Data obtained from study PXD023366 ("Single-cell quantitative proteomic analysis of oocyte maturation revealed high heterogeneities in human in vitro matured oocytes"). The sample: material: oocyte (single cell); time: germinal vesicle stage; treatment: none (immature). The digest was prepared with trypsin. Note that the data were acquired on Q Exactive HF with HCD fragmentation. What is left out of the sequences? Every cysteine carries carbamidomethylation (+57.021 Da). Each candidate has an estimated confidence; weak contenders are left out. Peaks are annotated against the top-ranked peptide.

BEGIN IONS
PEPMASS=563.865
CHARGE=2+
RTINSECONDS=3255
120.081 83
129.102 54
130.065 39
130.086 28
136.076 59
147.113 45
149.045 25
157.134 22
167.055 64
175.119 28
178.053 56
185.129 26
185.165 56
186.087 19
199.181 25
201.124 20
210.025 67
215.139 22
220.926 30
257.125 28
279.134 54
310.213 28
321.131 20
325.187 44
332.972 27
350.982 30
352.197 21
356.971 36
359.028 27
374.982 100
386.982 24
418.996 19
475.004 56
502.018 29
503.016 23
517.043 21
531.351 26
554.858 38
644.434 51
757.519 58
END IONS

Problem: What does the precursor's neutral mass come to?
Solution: The calculation (m/z − 1.00728) × 2 returns 1125.715 Da.

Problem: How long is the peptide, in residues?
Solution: The peptide has 11 residues.

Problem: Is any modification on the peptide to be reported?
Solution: No, nothing to report.

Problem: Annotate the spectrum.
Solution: 147.113: y1 | 531.351: y5 | 644.434: y6 | 757.519: y7 | 186.087: b2 | 257.125: b3 | 129.102: y1-H2O | 130.086: y1-NH3 | 352.197: b4-H2O | 554.858: prec-H2O^2

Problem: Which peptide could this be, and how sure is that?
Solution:
1) QGAIIIASLIK, 99%

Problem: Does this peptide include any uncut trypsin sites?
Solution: No missed cleavages.

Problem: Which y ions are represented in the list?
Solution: y1, y5, y6 and y7.